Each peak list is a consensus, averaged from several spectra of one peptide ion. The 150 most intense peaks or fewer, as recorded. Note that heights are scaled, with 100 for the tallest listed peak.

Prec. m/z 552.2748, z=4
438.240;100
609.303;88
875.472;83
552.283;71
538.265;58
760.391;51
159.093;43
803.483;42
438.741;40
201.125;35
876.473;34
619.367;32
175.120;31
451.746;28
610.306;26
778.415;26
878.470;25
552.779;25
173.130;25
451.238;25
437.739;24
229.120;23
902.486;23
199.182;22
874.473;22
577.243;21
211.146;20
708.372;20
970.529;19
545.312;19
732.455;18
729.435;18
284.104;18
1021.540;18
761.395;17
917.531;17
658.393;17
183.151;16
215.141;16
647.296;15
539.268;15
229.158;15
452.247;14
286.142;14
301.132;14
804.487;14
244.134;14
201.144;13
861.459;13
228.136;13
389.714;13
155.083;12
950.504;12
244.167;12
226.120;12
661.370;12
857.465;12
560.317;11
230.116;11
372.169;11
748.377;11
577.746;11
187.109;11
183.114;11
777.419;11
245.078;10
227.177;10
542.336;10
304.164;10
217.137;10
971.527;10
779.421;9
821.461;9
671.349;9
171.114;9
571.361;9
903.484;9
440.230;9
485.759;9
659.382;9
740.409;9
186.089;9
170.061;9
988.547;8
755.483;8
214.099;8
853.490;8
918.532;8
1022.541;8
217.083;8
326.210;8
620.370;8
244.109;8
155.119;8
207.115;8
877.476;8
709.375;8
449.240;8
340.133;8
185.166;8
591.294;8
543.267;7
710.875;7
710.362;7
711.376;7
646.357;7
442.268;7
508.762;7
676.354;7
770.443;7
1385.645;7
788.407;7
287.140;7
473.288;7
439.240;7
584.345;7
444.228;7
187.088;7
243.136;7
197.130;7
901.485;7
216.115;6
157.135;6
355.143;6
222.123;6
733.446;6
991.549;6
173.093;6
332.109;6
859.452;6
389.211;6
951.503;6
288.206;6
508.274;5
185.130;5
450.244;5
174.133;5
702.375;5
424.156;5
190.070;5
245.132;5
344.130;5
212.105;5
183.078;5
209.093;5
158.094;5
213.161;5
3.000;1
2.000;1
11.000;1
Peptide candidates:
1. VEGWENAEAAKAEIVASFER [99%]
Modified residues: none
Formula: C97H148N26O33
Share of listed intensity explained: 28%
Protein: Inorganic pyrophosphatase (ppa, P0A7A9)
Peak labels: 609.303 y5 | 552.283 precursor(4+) | 538.265 y4 | 159.093 W immonium | 201.125 a2 | 175.120 y1 | 610.306 y5 13C | 451.238 y3 | 229.120 b2 | 708.372 y6 | 1021.540 y9 | 539.268 y4 13C | 452.247 y3 13C | 286.142 b3 | 950.504 y8 | 226.120 y3(2+) | 304.164 y2 | 821.461 y7 | 1022.541 y9 13C | 709.375 y6 13C | 591.294 y5-H2O | 710.875 y13(2+) | 711.376 y13(2+) 13C | 646.357 y12(2+) | 442.268 int KAEI | 1385.645 b13 | 287.140 y2-NH3 | 951.503 y8 13C | 702.375 y13-NH3(2+) | 158.094 y1-NH3

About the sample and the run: The material is from Escherichia coli. The spectra were recorded with HCD fragmentation.